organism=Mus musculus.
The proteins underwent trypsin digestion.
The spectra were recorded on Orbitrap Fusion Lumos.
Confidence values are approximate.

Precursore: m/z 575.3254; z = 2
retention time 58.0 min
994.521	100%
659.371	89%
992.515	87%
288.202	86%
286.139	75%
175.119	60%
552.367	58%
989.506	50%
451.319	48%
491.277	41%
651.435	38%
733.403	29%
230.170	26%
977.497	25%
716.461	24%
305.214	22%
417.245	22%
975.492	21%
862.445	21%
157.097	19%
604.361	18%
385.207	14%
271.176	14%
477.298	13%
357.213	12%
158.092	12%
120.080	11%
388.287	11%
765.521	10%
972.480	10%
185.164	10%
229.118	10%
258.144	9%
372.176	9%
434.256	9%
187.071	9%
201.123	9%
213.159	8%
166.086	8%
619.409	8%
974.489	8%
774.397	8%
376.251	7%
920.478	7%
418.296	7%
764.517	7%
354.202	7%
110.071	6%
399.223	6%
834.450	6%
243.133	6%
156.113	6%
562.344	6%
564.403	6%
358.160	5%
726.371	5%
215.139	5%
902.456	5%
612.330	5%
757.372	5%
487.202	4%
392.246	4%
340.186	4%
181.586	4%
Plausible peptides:
1) [TMTpro]-ADIEEIR	99%
Modifications: a TMTpro tag on the N-terminus | Calculated monoisotopic mass: 1148.6362 Da | Precursor mass error: +0.0 ppm | Explained intensity: 35% | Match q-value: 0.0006 | Organism: Mus musculus | Neutral mass: 1148.636 Da | Order not shown by the fragments: none
Peak identities:
mz,ion
158.092,y1-NH3
175.119,y1
271.176,y2-NH3
288.202,y2
305.214,whole tag
358.160,int(DIE)
372.176,int(IEE)
376.251,b1
417.245,y3
487.202,int(DIEE)
491.277,b2
604.361,b3
659.371,y5
733.403,b4
757.372,y6-NH3
774.397,y6
834.450,a5
862.445,b5